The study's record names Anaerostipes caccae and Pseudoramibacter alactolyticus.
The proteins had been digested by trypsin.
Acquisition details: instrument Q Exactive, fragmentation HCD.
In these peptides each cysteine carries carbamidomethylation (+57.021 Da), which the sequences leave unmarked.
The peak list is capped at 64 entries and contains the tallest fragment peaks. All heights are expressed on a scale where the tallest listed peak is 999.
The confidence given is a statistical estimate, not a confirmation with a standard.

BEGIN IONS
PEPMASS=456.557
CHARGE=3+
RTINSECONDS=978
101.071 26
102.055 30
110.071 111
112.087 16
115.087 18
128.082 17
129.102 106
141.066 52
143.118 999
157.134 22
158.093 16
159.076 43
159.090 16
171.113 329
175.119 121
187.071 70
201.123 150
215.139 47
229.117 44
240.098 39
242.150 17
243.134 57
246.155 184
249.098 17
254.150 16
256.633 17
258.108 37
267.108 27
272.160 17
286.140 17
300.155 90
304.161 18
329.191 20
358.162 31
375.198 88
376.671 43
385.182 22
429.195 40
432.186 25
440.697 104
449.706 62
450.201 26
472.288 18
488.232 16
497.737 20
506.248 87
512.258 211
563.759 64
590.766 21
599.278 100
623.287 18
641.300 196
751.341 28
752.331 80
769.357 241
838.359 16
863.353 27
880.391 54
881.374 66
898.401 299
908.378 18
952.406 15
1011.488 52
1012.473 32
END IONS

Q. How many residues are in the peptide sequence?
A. 12 residues in total.

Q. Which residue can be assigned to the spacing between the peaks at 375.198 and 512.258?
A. The gap amounts to 137.060; the matching residue is histidine (H) at residue mass 137.059.

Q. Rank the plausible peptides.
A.
* AVADIEQEHEAR, probability 99%

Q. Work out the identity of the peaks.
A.
- 101.07: imm. Q
- 102.06: imm. E
- 110.07: imm. H
- 112.09: imm. R-NH3
- 143.12: a2
- 158.09: y1-NH3
- 159.08: internal-AD-CO
- 171.11: b2
- 175.12: y1
- 187.07: internal-AD
- 201.12: internal-DI-CO
- 215.14: internal-IE-CO
- 229.12: internal-DI
- 240.10: internal-EQ-H2O
- 242.15: b3
- 243.13: internal-IE
- 246.16: y2
- 249.10: internal-EH-H2O
- 256.63: y4^2
- 258.11: internal-EQ
- 267.11: internal-EH
- 286.14: internal-VAD
- 300.16: internal-ADI
- 358.16: internal-DIE
- 375.20: y3
- 376.67: y6-NH3^2
- 385.18: y6^2
- 429.20: internal-ADIE
- 440.70: y7-H2O^2
- 449.71: y7^2
- 488.23: b9-H2O^2
- 497.74: y8-NH3^2
- 506.25: y8^2
- 512.26: y4
- 563.76: y9^2
- 590.77: y10-NH3^2
- 599.28: y10^2
- 623.29: y5-H2O
- 641.30: y5
- 751.34: y6-H2O
- 752.33: y6-NH3
- 769.36: y6
- 880.39: y7-H2O
- 881.37: y7-NH3
- 898.40: y7
- 1011.49: y8

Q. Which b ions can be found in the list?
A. b2 and b3.

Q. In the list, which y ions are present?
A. y1, y2, y3, y4, y5, y6, y7, y8, y9 and y10.